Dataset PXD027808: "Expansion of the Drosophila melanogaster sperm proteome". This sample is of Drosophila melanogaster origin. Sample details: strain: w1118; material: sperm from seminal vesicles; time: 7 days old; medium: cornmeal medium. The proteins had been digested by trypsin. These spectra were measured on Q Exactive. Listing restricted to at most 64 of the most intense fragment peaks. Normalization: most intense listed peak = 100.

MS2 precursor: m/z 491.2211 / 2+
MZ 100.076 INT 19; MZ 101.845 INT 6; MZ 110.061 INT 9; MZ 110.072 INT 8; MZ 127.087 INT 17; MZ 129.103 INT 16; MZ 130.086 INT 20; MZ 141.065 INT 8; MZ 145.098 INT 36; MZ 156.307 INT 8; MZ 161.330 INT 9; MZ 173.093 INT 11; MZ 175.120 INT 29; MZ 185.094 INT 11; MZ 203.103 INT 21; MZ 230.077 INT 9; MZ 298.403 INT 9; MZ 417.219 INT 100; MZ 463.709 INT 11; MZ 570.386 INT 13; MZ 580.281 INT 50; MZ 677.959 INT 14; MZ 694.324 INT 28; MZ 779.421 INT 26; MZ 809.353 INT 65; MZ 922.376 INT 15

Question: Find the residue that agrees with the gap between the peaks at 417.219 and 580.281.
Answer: Gap: 163.062 | Match: tyrosine (Y) | Residue mass: 163.063

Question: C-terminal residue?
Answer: It is arginine (R).

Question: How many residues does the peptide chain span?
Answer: 9 amino acid residues.

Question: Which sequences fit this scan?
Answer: ATDNYGANR
Probability correct: 99%
Alternatives: n/a

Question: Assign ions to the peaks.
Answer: 175.120: y1; 417.219: y4; 580.281: y5; 694.324: y6; 809.353: y7; 173.093: b2; 145.098: a2; 230.077: int(DN)

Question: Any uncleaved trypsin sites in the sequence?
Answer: No missed sites.

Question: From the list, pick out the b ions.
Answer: b2.